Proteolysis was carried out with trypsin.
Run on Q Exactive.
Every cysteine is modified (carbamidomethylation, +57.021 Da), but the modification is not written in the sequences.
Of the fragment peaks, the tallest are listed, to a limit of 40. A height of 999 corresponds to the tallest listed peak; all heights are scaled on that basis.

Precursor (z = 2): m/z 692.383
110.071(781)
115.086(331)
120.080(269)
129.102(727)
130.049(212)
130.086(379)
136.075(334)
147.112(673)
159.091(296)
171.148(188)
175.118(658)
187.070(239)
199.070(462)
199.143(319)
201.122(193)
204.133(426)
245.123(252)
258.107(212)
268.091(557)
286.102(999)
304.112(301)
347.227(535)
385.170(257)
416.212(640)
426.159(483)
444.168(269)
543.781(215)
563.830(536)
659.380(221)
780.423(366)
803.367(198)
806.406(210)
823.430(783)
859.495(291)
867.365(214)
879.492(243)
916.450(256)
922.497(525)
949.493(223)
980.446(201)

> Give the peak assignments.
147.112 -> y1, 204.133 -> y2, 416.212 -> y4, 949.493 -> y9, 543.781 -> y10²⁺, 199.143 -> b2, 129.102 -> y1-H2O, 130.086 -> y1-NH3, 171.148 -> a2, 110.071 -> imm H, 136.075 -> imm Y

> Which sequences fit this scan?
- VVVHYVGTLPDGK, 90%

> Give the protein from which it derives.
peptidylprolyl isomerase (fkbp1aa, A0A671VVH3), residues 23 to 35.

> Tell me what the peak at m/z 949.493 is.
The ion y9 accounts for m/z 949.493: the last 9 residues (YVGTLPDGK), charge 1+.

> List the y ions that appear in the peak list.
y1, y2, y4, y9 and y10.